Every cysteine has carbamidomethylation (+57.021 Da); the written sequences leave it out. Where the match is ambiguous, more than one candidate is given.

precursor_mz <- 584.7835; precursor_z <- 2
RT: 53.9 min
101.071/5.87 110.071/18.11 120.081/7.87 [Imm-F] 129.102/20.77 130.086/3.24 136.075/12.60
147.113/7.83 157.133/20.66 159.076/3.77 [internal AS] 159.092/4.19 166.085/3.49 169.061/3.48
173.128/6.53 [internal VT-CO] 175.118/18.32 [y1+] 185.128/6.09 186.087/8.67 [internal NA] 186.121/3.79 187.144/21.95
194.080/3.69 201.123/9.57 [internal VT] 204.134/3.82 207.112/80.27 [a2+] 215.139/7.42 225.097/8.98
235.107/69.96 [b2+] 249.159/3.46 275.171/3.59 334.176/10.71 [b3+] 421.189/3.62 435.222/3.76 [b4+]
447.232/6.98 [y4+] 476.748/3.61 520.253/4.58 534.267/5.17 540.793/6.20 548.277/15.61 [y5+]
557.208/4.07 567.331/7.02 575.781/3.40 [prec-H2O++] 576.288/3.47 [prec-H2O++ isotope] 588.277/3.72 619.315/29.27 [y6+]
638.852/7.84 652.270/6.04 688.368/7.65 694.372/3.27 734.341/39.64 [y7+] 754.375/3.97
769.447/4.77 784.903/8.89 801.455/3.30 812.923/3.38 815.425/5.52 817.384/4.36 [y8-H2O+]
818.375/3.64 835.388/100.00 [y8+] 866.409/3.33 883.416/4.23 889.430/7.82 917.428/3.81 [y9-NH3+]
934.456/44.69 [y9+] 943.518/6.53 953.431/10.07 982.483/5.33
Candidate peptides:
1. SFVTDATNASR (prob. 0.99)
Modifications: none
Formula: C48H77N15O19
Calculated mass: 1167.5520 Da
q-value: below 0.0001

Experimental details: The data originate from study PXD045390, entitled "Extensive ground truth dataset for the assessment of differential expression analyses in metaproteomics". Proteins were subjected to digestion with trypsin. Instrument used: Orbitrap Exploris 480. Fragmentation used: HCD.